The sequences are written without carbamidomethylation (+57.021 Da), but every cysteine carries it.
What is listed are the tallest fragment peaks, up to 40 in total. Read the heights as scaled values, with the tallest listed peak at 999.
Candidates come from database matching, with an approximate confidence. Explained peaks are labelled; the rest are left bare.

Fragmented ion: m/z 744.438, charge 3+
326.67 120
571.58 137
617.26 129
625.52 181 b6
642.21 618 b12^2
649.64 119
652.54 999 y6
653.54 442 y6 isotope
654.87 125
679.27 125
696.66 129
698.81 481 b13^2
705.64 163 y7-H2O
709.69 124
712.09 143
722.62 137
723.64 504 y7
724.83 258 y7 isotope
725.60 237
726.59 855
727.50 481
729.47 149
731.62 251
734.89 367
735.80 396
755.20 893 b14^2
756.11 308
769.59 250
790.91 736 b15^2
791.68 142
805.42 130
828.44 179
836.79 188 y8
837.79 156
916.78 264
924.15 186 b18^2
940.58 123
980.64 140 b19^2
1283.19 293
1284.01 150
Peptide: LGEVLISEELQALLAPAVLPR, 0.90
Modified residues: none; Calculated monoisotopic mass: 2230.2937 Da; Explained intensity: 49%; Bonds covered: 7 of 20; Observed mass: 2230.292 Da; Order not shown by the fragments: L1-I6, S7-A12, P16-V18, P20-R21

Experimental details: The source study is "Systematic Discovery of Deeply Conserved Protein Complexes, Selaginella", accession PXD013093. The biological source of the sample is Selaginella moellendorffii. Sample details: run type: fraction series; material: green tissue; extract: native protein extract, size exclusion chromatography; fraction: SEC fraction 30. Digestion was done with trypsin. Acquired on Orbitrap Fusion Lumos. Low-resolution MS/MS; allow 0.5 m/z on fragment masses.